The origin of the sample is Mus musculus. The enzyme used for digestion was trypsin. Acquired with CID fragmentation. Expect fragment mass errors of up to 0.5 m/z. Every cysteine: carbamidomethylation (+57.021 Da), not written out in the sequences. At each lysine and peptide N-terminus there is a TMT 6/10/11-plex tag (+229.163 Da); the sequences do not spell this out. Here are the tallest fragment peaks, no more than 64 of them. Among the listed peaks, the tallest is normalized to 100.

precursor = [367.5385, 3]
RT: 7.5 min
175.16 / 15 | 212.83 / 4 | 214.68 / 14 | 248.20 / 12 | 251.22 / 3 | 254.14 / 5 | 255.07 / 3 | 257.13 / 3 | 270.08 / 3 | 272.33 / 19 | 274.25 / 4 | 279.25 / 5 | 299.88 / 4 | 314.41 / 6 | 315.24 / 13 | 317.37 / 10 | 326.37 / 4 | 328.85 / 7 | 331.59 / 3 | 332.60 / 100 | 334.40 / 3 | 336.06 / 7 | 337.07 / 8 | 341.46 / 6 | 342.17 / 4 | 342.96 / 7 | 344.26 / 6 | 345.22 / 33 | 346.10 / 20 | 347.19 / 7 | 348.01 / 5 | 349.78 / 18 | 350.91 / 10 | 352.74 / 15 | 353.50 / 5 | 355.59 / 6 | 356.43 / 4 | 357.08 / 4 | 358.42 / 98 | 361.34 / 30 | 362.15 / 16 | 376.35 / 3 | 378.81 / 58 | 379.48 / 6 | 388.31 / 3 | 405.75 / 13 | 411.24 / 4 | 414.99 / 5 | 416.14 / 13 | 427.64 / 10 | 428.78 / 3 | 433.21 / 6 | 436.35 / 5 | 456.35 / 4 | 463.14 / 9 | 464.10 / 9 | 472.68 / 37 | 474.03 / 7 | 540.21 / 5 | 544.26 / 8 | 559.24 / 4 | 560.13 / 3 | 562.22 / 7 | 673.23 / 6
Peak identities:
175.16	y1
272.33	y2
214.68	y3++
378.81	y6++
345.22	b1
416.14	b2
544.26	b3
464.10	b6++
Interpretation: DAQERPR - 0.99
Modifications: only the fixed ones
Elemental formula: C42[13C]4H78N15[15N]O15
Error: -0.0 ppm
Matched intensity: 22%
Precursor neutral mass: 1099.594 Da